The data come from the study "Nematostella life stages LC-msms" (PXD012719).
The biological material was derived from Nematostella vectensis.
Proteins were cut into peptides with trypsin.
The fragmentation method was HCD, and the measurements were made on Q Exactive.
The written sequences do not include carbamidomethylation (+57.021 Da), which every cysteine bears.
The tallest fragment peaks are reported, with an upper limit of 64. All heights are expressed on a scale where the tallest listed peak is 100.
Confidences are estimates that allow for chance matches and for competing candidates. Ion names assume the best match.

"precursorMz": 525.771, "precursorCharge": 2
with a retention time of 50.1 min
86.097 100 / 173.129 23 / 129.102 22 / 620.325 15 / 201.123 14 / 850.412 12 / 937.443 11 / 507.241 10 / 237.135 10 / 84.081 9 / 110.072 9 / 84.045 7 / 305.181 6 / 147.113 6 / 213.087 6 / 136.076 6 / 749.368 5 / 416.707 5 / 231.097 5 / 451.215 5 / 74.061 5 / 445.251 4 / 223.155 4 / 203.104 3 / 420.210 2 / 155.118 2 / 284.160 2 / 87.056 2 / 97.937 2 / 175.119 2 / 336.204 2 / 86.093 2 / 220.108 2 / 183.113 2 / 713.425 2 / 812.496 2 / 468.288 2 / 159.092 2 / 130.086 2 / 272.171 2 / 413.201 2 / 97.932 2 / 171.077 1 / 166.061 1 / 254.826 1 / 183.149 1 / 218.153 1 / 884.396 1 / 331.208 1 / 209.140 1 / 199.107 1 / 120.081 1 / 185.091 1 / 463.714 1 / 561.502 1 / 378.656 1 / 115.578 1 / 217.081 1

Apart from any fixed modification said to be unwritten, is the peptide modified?
No.

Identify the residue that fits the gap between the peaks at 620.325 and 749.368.
The difference is 129.043, which corresponds to glutamate (E), residue mass 129.043.

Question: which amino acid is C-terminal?
Lysine [K].

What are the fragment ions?
| m/z | ion |
|---|---|
| 86.097 | L/I immonium |
| 173.129 | a2 |
| 129.102 | y1-H2O |
| 620.325 | y6 |
| 201.123 | b2 |
| 850.412 | y8 |
| 937.443 | y9 |
| 507.241 | y5 |
| 84.081 | K-NH3 immonium |
| 84.045 | E-H2O immonium |
| 305.181 | y3 |
| 147.113 | y1 |
| 213.087 | int TE-H2O |
| 749.368 | y7 |
| 416.707 | y8-H2O++ |
| 231.097 | int TE |
| 74.061 | T immonium |
| 203.104 | int TE-CO |
| 420.210 | y4 |
| 284.160 | b3-H2O |
| 183.113 | b2-H2O |
| 130.086 | y1-NH3 |
| 413.201 | b4-H2O |
| 218.153 | y2 |

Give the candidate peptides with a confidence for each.
ISTELSDSAK
Probability: 99%
Could also be: none close